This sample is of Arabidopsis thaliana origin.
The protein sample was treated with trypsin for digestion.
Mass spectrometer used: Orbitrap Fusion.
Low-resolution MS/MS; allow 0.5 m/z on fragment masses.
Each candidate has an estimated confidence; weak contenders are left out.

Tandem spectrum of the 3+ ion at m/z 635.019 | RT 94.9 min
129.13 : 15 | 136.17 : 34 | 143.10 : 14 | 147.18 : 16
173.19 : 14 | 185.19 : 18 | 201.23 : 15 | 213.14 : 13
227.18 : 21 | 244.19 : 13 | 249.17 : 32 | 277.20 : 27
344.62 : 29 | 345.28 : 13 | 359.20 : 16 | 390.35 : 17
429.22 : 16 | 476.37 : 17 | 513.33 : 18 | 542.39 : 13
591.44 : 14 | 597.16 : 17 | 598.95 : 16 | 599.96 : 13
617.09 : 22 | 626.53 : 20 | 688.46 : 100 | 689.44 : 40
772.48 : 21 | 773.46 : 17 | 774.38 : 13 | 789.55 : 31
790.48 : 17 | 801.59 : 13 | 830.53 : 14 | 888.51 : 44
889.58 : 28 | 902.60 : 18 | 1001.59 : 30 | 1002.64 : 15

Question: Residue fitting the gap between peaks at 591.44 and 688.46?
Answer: The spacing comes out at 97.02. That corresponds to proline (P), residue mass 97.05.

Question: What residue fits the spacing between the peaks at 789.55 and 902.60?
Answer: Between the peaks lies a gap of 113.05, matching leucine or isoleucine (L/I), for which the residue mass is 113.08.

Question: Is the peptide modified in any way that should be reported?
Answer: Nope.

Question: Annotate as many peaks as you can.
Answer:
147.18: y1
476.37: y4
591.44: y5
688.46: y6
801.59: y7
888.51: y8
1001.59: y9
277.20: b2
390.35: b3
789.55: b7
902.60: b8
129.13: y1-H2O
772.48: b7-NH3
249.17: a2
136.17: imm(Y)
689.44: y6 M+1
790.48: b7 M+1
889.58: y8 M+1
1002.64: y9 M+1

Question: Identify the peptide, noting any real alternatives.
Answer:
1. YLLVGNEILSLPDSELK, 0.99